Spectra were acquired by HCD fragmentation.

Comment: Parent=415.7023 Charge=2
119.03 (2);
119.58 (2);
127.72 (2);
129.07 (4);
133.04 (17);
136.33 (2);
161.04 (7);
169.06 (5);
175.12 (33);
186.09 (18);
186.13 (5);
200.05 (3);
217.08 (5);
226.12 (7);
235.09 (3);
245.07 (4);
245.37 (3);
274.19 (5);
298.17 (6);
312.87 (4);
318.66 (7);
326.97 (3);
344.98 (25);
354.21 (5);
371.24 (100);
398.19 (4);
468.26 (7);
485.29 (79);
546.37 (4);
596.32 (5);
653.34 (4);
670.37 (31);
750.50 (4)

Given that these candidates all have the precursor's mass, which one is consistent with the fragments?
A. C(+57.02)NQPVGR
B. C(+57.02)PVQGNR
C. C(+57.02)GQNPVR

C fits best.

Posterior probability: 99%
Fragment ions: 133.04 = a1, 175.12 = y1, 186.09 = int(GQ), 200.05 = b2-18, 274.19 = y2, 354.21 = y3-17, 371.24 = y3, 468.26 = y4-17, 485.29 = y4, 596.32 = y5-17, 653.34 = y6-17, 670.37 = y6